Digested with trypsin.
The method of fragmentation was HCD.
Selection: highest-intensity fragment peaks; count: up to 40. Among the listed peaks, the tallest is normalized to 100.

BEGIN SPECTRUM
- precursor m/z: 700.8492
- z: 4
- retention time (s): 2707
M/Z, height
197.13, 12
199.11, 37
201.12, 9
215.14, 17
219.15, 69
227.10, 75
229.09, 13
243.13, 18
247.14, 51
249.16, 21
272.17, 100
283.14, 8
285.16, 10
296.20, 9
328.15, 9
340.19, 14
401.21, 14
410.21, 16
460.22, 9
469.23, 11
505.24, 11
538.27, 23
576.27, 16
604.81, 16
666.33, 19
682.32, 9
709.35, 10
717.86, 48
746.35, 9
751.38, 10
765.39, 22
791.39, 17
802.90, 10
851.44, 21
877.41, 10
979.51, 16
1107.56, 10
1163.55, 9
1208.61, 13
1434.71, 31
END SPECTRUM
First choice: VFYLGGNPEIEFPETQQK[Carbamidomethyl]QHEPR, 90%
Modifications: carbamidomethylation on K18
Calculated monoisotopic mass: 2799.3616 Da
Mass error: +2.2 ppm
Intensity explained: 79%
Bond coverage: 13 of 22
Observed mass: 2799.368 Da
Marked peaks: 272.17: y2; 227.10: PE internal; 219.15: a2; 247.14: b2; 717.86: y11^2+; 199.11: PE-CO internal; 1434.71: y11; 538.27: y4; 851.44: y6; 666.33: y5; 243.13: EI internal; 215.14: EI-CO internal; 791.39: y12^2+; 979.51: y7; 604.81: y9^2+; 410.21: b3; 401.21: y3; 340.19: PEI internal; 229.09: GGN internal; 1208.61: y9; 469.23: PEIE internal; 709.35: y11-NH3^2+; 1107.56: y8; 751.38: b7; 328.15: PET internal